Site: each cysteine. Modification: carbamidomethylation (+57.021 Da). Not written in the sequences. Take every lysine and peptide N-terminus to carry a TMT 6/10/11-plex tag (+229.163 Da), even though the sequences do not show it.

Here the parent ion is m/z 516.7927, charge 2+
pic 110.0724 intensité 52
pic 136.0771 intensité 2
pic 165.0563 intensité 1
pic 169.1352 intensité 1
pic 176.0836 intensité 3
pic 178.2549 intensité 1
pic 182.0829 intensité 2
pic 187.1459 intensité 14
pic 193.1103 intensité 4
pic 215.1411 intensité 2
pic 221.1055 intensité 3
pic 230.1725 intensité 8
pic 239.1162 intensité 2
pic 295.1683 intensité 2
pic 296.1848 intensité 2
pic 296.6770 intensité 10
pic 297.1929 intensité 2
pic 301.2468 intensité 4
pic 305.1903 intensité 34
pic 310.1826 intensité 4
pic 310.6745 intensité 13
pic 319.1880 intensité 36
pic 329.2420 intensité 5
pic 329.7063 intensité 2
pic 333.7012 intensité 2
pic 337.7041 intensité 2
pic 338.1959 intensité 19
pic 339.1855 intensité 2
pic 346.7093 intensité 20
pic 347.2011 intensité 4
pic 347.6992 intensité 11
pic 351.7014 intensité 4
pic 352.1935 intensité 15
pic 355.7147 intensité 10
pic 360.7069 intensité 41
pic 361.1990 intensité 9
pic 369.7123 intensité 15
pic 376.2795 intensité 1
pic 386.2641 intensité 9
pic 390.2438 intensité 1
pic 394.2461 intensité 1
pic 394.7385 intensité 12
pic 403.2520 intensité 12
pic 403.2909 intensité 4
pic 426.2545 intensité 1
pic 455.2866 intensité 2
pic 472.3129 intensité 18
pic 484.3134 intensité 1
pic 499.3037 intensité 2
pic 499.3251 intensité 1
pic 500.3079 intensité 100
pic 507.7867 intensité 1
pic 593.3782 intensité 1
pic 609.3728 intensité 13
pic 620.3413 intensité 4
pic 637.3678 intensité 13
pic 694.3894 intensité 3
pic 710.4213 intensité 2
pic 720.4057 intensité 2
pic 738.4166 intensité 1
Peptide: VGNHTIY
Confidence: highly likely
Elemental formula: C44[13C]4H74N11[15N]O13
Precursor error: +10.2 ppm
Matched intensity: 67%
Backbone bonds with an ion: 6 of 6
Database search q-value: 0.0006
Protein match: Prokaryotic membrane lipoprotein lipid attachment site profile (Dhaf_0273, B8G0S2)
Protein's organism: Desulfitobacterium hafniense
Order not shown by the fragments: none
Annotation: 110.0724 is imm(H); 136.0771 is imm(Y); 182.0829 is y1; 187.1459 is int. TI-CO; 215.1411 is int. TI; 221.1055 is int. HT-H2O; 230.1725 is tag ion; 239.1162 is int. HT; 295.1683 is y2; 301.2468 is a1; 310.1826 is b4-H2O²⁺; 310.6745 is b4-NH3²⁺; 319.1880 is b4²⁺; 329.2420 is b1; 360.7069 is b5-H2O²⁺; 361.1990 is b5-NH3²⁺; 369.7123 is b5²⁺; 386.2641 is b2; 426.2545 is b6²⁺; 472.3129 is a3; 500.3079 is b3; 507.7867 is parent-H2O²⁺; 609.3728 is a4; 620.3413 is b4-NH3; 637.3678 is b4; 710.4213 is a5; 720.4057 is b5-H2O; 738.4166 is b5

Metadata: Sample origin: Desulfitobacterium hafniense DCB-2. Proteins were proteolysed with trypsin. Fragment spectra were generated by HCD and measured on Orbitrap Fusion Lumos.